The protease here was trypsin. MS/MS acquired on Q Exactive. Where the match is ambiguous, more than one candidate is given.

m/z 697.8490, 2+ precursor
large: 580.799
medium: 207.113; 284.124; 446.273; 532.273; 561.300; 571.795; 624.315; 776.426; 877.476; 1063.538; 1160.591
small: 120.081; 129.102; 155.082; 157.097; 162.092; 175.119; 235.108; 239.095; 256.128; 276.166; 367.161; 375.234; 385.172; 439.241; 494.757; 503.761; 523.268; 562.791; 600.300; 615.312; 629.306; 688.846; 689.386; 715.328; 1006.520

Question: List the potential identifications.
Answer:
  FSPGETSKDAVTR	0.99

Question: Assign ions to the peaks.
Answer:
120.08: Imm-F
155.08: internal PG
175.12: y1
207.11: a2
235.11: b2
276.17: y2
284.12: internal PGE
375.23: y3
385.17: internal PGET
439.24: y8++
446.27: y4
494.76: y9-H2O++
503.76: y9++
523.27: y10-H2O++
532.27: y10++
561.30: y5
571.80: y11-H2O++
580.80: y11++
600.30: internal PGETSK
615.31: y12-H2O++
624.32: y12++
688.85: parent-H2O++
776.43: y7
877.48: y8
1006.52: y9
1063.54: y10
1160.59: y11